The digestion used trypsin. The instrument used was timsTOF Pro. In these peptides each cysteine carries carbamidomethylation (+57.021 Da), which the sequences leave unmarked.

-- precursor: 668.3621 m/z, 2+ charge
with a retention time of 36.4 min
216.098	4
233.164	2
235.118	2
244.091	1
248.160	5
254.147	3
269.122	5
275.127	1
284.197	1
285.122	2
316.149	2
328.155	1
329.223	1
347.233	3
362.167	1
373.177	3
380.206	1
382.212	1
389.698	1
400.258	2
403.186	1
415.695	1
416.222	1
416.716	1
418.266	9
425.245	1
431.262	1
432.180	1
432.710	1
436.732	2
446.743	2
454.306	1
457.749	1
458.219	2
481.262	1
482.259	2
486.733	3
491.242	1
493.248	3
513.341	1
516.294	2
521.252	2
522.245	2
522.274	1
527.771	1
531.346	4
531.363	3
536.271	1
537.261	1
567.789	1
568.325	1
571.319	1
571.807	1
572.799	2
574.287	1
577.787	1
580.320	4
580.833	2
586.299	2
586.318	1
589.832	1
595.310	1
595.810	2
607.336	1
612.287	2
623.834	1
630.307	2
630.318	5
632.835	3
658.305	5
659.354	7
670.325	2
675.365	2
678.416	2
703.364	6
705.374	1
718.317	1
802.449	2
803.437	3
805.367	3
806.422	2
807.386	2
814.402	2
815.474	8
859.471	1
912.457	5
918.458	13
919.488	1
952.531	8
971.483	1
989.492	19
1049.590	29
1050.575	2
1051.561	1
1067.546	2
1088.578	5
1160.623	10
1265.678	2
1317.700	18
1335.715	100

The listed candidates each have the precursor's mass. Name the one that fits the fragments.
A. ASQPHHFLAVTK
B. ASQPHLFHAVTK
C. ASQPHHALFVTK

Selected: A, ASQPHHFLAVTK. Count of matched b and y ions: 17 for A, 12 for B and 12 for C.

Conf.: 99%
Fragment ions: 248.16 (y2+) | 347.23 (y3+) | 418.27 (y4+) | 531.35 (y5+) | 678.42 (y6+) | 815.47 (y7+) | 952.53 (y8+) | 1049.59 (y9+) | 632.84 (y11++) | 521.25 (b5+) | 658.31 (b6+) | 805.37 (b7+) | 403.19 (b7++) | 918.46 (b8+) | 989.49 (b9+) | 1088.58 (b10+) | 595.31 (b11++) | 329.22 (y3-H2O+) | 400.26 (y4-H2O+) | 513.34 (y5-H2O+) | 516.29 (y9-H2O++) | 1160.62 (y10-NH3+) | 580.32 (y10-H2O++) | 623.83 (y11-H2O++) | 269.12 (b3-H2O+) | 971.48 (b9-H2O+) | 486.73 (b9-NH3++) | 536.27 (b10-NH3++) | 586.30 (b11-H2O++) | 493.25 (a5+) | 630.31 (a6+) | 659.35 (precursor-H2O++) | 1335.72 (precursor+) | 284.20 (int(LAV)) | 431.26 (int(FLAV)) | 703.36 (int(PHHFLA))